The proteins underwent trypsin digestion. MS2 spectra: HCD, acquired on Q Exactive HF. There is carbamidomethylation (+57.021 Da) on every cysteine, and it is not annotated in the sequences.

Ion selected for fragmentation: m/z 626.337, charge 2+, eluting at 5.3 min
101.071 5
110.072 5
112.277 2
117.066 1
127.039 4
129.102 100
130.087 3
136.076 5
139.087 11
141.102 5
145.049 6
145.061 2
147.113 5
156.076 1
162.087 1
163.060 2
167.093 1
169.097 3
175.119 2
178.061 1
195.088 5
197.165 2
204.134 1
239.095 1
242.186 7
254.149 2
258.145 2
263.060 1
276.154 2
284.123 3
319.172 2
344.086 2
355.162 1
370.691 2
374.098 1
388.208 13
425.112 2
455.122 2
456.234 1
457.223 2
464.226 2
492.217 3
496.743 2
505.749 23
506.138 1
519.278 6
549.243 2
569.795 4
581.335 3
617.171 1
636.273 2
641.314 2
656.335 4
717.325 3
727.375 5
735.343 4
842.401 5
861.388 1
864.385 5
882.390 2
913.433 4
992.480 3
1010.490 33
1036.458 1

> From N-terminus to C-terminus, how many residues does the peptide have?
Its length is 12 residues.

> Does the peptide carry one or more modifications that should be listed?
The answer is no.

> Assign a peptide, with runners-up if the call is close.
IKPADAHGSVEK
Certainty: 99%

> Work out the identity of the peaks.
imm. H	110.072
y1-H2O	129.102
y1-NH3	130.087
y1	147.113
b2	242.186
y2-H2O	258.145
y2	276.154
int. PAD	284.123
int. PADA	355.162
y9++	457.223
int. PADAH	492.217
y10-H2O++	496.743
y10++	505.749
y5	519.278
int. PADAHG	549.243
y11++	569.795
y6	656.335
y7	727.375
y8	842.401
y9	913.433
y10-H2O	992.480
y10	1010.490

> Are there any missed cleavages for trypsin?
None were missed.

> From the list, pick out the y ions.
y1, y2, y5, y6, y7, y8, y9, y10 and y11.

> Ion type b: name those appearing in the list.
b2.